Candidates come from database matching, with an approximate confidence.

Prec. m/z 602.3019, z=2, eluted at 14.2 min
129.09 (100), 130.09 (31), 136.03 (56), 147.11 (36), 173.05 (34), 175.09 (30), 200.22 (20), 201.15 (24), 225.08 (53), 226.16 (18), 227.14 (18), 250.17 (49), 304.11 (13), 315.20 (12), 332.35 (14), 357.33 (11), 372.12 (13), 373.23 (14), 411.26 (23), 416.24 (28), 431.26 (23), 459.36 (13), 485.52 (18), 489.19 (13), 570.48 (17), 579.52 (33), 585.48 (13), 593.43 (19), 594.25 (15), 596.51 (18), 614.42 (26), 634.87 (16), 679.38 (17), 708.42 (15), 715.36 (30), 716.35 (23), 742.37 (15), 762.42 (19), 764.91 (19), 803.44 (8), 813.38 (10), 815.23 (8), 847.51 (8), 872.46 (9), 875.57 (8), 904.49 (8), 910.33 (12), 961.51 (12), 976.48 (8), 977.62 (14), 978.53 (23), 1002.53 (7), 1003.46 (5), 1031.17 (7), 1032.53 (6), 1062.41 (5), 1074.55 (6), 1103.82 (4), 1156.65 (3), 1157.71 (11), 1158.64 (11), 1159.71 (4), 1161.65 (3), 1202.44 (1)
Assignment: EARQENSELK
Posterior probability: 0.99
PTMs: none
Error: +0.1 ppm
Cleavages seen: 6 of 9
From protein: Protein FAM184B (Fam184b, Q0KK56)
Position in protein: 310-319
Taxon: Mus musculus
Neutral mass: 1202.589 Da
Residues whose order the peaks leave open: N6-L9
Explained peaks:
- y1, 147.11
- y7, 847.51
- y9, 1074.55
- b2, 201.15
- b3, 357.33
- b4, 485.52
- b5, 614.42
- y1-H2O, 129.09
- y4-NH3, 459.36
- a2, 173.05
- prec-H2O(2+), 593.43

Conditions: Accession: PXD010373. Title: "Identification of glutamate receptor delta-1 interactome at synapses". Biological source: Mus musculus. Sample conditions: strain: Swiss; material: brain synaptic membrane fraction; time: postnatal day 15; extract: immunoprecipitation, on-bead tryptic digest. Proteins were digested with trypsin. Recorded with HCD fragmentation (instrument: Orbitrap Fusion Lumos). Fragment tolerance: 0.5 m/z.